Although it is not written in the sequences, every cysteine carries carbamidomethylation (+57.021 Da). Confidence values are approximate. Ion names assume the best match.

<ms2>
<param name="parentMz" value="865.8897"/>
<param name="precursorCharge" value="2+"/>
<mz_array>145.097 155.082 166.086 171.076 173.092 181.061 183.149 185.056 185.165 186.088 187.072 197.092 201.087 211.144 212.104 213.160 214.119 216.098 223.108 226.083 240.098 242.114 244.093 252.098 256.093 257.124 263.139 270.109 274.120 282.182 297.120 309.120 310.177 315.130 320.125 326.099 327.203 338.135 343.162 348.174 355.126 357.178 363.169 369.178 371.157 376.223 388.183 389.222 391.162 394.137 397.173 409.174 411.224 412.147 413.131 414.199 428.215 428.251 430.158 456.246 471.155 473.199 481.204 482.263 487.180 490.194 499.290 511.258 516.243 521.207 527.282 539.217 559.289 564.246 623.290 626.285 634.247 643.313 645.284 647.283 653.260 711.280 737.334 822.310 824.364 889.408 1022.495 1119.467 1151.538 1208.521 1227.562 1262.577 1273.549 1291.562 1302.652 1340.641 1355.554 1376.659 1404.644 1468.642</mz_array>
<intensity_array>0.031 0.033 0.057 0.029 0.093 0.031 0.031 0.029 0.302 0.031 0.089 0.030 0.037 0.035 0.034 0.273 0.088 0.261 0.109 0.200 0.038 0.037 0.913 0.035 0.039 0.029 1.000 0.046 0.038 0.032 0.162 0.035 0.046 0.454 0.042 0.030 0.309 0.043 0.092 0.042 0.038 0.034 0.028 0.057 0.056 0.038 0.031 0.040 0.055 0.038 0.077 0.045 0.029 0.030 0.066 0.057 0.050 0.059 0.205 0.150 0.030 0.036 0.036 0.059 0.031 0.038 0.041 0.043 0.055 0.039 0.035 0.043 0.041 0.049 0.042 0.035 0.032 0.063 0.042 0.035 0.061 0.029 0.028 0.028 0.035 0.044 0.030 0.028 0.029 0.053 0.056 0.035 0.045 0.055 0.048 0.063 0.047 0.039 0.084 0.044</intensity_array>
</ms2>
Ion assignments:
a2	145.097
b2-18	155.082
y1	166.086
b2	173.092
b3-18	242.114
y2	263.139
b4-17	371.157
y3	376.223
b4	388.183
b5	516.243
b6	645.284
y9-64	1022.495
y10-64	1151.538
b11	1208.521
b12-64	1291.562
b12	1355.554
b13-64	1404.644
b13	1468.642
Peptide: ATSQQESNSM[+15.9949]KM[+15.9949]LPF - 99%
Molecular formula: C71H115N19O27S2; Calculated mass: 1729.7651 Da; Mass error: -0.2 ppm; Explained intensity: 22%; Bonds covered: 8 of 14; Source protein: Vitellogenin-6 (vit-6, P18948); Protein positions: 88-102; Neutral mass: 1729.765 Da; Residues whose order the peaks leave open: A1-T2, S3-Q4, S7-K11

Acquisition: Taxonomy: Caenorhabditis elegans. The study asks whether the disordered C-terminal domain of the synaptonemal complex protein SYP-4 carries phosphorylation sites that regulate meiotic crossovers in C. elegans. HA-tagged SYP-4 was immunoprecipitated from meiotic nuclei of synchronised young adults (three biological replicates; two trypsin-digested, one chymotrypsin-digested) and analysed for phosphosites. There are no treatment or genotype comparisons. Conditions of this sample: strain: syp-4::ha(ie29); gfp::cosa-1(meIs8); genotype: HA-tagged SYP-4, GFP-tagged COSA-1; material: meiotic nuclei from germline; time: young adult (48 hours after L1); medium: peptone-enriched nematode growth medium with E. coli OP50; treatment: bait: anti-HA antibody (SYP-4::HA); extract: anti-HA immunoprecipitation, in-gel digestion. Digestion enzyme: chymotrypsin.